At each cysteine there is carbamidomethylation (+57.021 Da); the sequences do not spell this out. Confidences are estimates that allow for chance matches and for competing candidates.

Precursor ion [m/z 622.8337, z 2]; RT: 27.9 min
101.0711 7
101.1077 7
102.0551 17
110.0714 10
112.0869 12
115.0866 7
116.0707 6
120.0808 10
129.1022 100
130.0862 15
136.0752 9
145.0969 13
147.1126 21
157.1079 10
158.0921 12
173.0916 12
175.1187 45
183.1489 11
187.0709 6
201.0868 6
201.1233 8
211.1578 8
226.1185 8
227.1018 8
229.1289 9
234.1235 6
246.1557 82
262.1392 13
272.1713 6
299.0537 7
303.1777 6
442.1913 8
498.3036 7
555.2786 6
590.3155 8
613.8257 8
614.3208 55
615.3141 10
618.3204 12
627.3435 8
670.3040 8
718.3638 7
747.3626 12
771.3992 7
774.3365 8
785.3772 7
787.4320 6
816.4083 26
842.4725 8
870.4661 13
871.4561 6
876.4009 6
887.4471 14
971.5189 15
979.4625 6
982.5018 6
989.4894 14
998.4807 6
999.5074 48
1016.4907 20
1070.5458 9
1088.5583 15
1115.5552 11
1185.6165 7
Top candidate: RVLEEGSVEAR (prob. 99%)
Modifications: none
Chemical formula: C51H89N17O19
Calculated monoisotopic mass: 1243.6521 Da
Precursor mass error: +0.6 ppm
Matched intensity: 49%
Bond coverage: 9 of 10
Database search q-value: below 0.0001
From protein: Coiled-coil domain-containing protein 124 (CCDC124, Q96CT7)
Protein positions: 135-145
Observed mass: 1243.653 Da
Stretches of unproven order: G6-S7
Identified fragments: 102.06 -> imm E, 112.09 -> imm R-17, 157.11 -> y1-18, 158.09 -> y1-17, 173.09 -> int. EA-28, 175.12 -> y1, 187.07 -> int. EG, 201.09 -> int. EA, 229.13 -> y2-17, 246.16 -> y2, 498.30 -> b4, 613.83 -> p-18^2, 614.32 -> p-17^2, 618.32 -> y6, 627.34 -> b5, 747.36 -> y7, 771.40 -> b7, 842.47 -> a8, 870.47 -> b8, 876.40 -> y8, 971.52 -> a9, 989.49 -> y9, 999.51 -> b9, 1070.55 -> b10, 1088.56 -> y10

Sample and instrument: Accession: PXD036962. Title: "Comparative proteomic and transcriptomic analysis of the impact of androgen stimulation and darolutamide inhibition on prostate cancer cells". Biological source: Homo sapiens. Recorded for this sample: strain: VCaP; material: prostate cancer cell line. Protein digestion was performed with trypsin. These are HCD spectra acquired on Q Exactive Plus.